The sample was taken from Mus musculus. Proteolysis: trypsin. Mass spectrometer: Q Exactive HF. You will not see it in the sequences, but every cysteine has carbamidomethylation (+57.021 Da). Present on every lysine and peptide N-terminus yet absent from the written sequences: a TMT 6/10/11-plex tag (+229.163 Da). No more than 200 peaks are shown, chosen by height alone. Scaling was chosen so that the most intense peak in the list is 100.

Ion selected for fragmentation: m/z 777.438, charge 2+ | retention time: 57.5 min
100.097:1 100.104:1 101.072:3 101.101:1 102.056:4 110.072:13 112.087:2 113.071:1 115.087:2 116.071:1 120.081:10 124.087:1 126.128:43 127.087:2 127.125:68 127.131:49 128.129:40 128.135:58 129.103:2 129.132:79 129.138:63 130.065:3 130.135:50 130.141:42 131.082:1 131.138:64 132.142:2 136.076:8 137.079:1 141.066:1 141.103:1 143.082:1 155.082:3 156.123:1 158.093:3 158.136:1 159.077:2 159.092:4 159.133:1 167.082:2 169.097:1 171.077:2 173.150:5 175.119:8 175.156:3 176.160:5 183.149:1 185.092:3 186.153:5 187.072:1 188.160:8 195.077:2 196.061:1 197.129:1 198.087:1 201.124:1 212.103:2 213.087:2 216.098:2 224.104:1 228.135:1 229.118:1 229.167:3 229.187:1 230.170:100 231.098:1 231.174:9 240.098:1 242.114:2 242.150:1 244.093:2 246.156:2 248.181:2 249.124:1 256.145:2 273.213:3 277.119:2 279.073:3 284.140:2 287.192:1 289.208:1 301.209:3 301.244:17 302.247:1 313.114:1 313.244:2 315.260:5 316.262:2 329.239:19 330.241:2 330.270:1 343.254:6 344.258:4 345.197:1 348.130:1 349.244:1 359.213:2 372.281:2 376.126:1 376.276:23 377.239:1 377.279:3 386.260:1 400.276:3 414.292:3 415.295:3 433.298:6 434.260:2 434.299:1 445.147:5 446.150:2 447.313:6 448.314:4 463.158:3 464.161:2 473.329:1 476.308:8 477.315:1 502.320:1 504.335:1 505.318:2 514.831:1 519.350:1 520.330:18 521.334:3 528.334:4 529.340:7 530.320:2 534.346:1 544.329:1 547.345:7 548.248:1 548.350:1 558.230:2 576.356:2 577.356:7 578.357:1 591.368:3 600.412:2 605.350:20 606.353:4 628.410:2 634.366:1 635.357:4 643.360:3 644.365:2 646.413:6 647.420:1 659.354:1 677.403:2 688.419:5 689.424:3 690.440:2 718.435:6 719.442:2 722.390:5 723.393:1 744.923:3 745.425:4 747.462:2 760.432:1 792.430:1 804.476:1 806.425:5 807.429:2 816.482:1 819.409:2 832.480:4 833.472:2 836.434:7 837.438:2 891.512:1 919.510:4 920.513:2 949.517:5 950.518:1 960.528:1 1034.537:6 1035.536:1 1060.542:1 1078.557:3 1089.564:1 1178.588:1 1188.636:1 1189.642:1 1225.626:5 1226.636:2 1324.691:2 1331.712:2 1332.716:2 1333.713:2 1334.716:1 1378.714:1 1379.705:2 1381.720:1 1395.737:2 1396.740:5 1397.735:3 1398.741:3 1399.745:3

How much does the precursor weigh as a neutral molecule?
Result 1552.861 Da; calc: (m/z − 1.00728) × 2.

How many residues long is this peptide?
Number of residues: 10.

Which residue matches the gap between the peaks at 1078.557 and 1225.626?
The peaks are 147.069 apart, matching phenylalanine (F) with residue mass 147.068.

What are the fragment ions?
intact tag at 230.170; reporter at 129.132; reporter at 127.125; reporter at 131.138; reporter at 129.138; reporter at 128.135; reporter at 130.135; reporter at 127.131; reporter at 126.128; reporter at 130.141; reporter at 128.129; y_1 at 376.276; b_3 at 605.350; b_1 at 329.239; y_3 at 520.330; a_1 at 301.244; imm(F) at 120.081; intact tag M+1 at 231.174; b_2 at 476.308; y_6 at 836.434; a_3 at 577.356; b_7 at 1034.537; b_4 at 718.435; y_2 at 433.298; y_5 at 722.390; y_9 at 1225.626; y_7 at 949.517; b_6 at 919.510; b_5 at 832.480; y_4 at 635.357; b_3 M+1 at 606.353; imm(E) at 102.056; y_1 M+1 at 377.279; y_8 at 1078.557; y_3 M+1 at 521.334; b_6 M+1 at 920.513; y_9 M+1 at 1226.636; reporter M+1 at 132.142; y_6 M+1 at 837.438; b_4 M+1 at 719.442; a_4 at 690.440; b_1 M+1 at 330.241; y_6-NH3 at 819.409; b_2 M+1 at 477.315; b_7 M+1 at 1035.536; a_3 M+1 at 578.357; y_7 M+1 at 950.518; a_1 M+1 at 302.247; b_9 at 1178.588; y_5 M+1 at 723.393; y_2 M+1 at 434.299; a_6 at 891.512; y_8-H2O at 1060.542; y_3-H2O at 502.320

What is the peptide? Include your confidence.
VFELNSDSGK
P(correct): 99%
Other contenders: none